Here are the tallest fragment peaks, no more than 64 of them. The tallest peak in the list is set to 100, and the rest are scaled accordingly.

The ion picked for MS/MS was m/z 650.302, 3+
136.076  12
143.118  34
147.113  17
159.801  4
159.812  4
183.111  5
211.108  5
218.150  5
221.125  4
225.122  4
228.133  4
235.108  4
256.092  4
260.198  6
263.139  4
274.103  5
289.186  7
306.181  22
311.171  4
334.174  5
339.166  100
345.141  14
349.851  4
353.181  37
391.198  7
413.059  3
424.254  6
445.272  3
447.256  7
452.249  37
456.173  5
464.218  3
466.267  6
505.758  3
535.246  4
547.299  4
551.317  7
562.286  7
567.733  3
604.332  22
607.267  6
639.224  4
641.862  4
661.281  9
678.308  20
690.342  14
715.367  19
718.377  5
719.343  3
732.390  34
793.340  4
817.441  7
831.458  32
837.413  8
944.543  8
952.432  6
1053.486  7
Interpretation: (+57.02)-LYGSEAFATDFQDSAAAK [70%]
Fragment ions: 147.113 = y1+, 218.150 = y2+, 289.186 = y3+, 447.256 = y5+, 562.286 = y6+, 690.342 = y7+, 837.413 = y8+, 952.432 = y9+, 1053.486 = y10+, 334.174 = b2+, 391.198 = b3+, 607.267 = b5+, 678.308 = b6+, 143.118 = a1+, 306.181 = a2+, 256.092 = internal-GSE-H2O, 274.103 = internal-GSE, 345.141 = internal-GSEA, 136.076 = immonium Y

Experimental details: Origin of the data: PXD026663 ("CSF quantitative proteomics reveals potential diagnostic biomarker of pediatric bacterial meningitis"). Species sampled: Homo sapiens. Recorded for this sample: material: cerebrospinal fluid. Digestion: trypsin. Which instrument? Q Exactive. Processing: isotope clusters collapsed and converted to charge 1; other peaks left as measured.